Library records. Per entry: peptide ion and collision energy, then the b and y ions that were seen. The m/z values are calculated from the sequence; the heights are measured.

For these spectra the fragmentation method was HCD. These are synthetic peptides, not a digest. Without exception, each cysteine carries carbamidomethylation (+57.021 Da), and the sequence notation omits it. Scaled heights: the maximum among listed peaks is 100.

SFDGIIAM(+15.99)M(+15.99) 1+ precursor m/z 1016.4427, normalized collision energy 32
166.053,38 = y1
235.108,15 = b2
313.089,100 = y2
350.135,15 = b3
384.126,72 = y3
407.156,41 = b4
497.210,21 = y4
520.240,34 = b5
633.324,6 = b6

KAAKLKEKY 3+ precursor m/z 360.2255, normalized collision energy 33
182.081,100 = y1
200.139,63 = b2
271.176,26 = b3
310.176,67 = y2
385.250,39 = b7^2
404.750,42 = y6^2
439.219,39 = y3
440.269,51 = y7^2
475.787,77 = y8^2
567.314,58 = y4
680.398,70 = y5
769.493,32 = b7
808.493,36 = y6

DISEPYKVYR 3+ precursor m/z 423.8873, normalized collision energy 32
175.119,38 = y1
229.118,12 = b2
283.176,2 = y4^2
338.182,15 = y2
364.708,8 = y5^2
413.235,100 = y6^2
437.251,27 = y3
521.272,15 = y8^2
565.346,52 = y4
728.409,42 = y5
825.462,76 = y6

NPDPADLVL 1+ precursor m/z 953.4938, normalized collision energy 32
212.103,95 = b2
327.130,44 = b3
424.183,21 = b4
495.220,28 = b5
610.247,73 = b6
627.371,66 = y6
723.331,100 = b7
822.399,57 = b8
839.451,17 = y8

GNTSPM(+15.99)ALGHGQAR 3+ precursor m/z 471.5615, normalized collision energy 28
172.072,16 = b2
175.119,3 = y1
246.156,2 = y2
273.119,7 = b3
284.651,4 = y5^2
313.162,4 = y6^2
369.704,2 = y7^2
405.222,4 = y8^2
431.236,7 = y4
478.740,11 = y9^2
527.267,100 = y10^2
568.295,6 = y5
570.783,34 = y11^2
621.306,20 = y12^2
625.316,12 = y6
738.401,4 = y7
809.438,7 = y8

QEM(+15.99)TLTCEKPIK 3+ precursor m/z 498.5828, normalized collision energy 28
147.113,21 = y1
258.108,4 = b2
357.250,6 = y3
387.713,13 = y6^2
438.236,33 = y7^2
485.345,4 = y4
494.778,21 = y8^2
545.302,33 = y9^2
614.387,11 = y5
617.776,100 = b10^2
618.820,18 = y10^2
774.418,7 = y6
875.466,20 = y7

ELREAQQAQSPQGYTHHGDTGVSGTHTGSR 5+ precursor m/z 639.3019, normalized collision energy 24
364.190,4 = b6^2
420.220,5 = y4
428.220,17 = b7^2
463.738,24 = b8^2
527.767,14 = b9^2
528.278,7 = b4
530.263,2 = y11^2
536.249,6 = y16^3
571.283,22 = b10^2
599.315,4 = b5
609.610,7 = y18^3
616.287,3 = y13^2
652.297,5 = y19^3
684.647,100 = y20^3
713.658,70 = y21^3
715.348,4 = y7
727.373,16 = b6
756.344,31 = y22^3
780.023,16 = y23^3
802.380,4 = y8
803.869,2 = y16^2
822.710,5 = y24^3
855.432,8 = b7
913.912,6 = y18^2
926.469,12 = b8
977.941,2 = y19^2
1026.468,4 = y20^2
1054.528,6 = b9
1141.560,6 = b10